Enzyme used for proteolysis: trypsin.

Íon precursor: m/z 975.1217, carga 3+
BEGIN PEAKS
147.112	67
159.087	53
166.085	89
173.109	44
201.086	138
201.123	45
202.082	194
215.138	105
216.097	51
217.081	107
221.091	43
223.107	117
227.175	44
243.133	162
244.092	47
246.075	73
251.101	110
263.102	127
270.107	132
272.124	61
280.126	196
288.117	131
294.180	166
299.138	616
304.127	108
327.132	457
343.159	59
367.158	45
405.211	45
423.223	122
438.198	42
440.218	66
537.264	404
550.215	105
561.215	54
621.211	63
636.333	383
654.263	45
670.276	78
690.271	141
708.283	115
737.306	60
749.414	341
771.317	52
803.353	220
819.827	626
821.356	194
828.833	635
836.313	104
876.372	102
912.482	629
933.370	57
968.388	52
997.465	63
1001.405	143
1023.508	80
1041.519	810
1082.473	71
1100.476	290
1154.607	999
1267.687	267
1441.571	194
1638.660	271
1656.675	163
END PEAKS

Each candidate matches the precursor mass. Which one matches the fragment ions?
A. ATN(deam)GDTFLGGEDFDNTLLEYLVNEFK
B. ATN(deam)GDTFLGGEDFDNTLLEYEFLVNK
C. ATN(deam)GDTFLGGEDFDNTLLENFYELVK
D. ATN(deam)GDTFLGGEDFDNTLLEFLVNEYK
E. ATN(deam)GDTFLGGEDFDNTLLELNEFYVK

ATN(deam)GDTFLGGEDFDNTLLEYLVNEFK, candidate A. The matched b and y ions number 16 for A, 13 for B, 12 for C, 12 for D and 12 for E.

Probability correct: 95%
Identified fragments:
| m/z | ion |
|---|---|
| 147.112 | y1 |
| 215.138 | int. TL |
| 216.097 | int. NT |
| 217.081 | int. TN(deam) |
| 227.175 | int. LL |
| 243.133 | int. LE |
| 244.092 | int. NE |
| 263.102 | int. DF |
| 270.107 | b3-H2O |
| 288.117 | b3 |
| 294.180 | y2 |
| 327.132 | b4-H2O |
| 343.159 | int. VNE |
| 405.211 | y3-H2O |
| 423.223 | y3 |
| 537.264 | y4 |
| 561.215 | b6 |
| 636.333 | y5 |
| 690.271 | b7-H2O |
| 708.283 | b7 |
| 749.414 | y6 |
| 803.353 | b8-H2O |
| 821.356 | b8 |
| 912.482 | y7 |
| 1041.519 | y8 |
| 1154.607 | y9 |
| 1267.687 | y10 |
| 1441.571 | b14 |
| 1638.660 | b16-H2O |
| 1656.675 | b16 |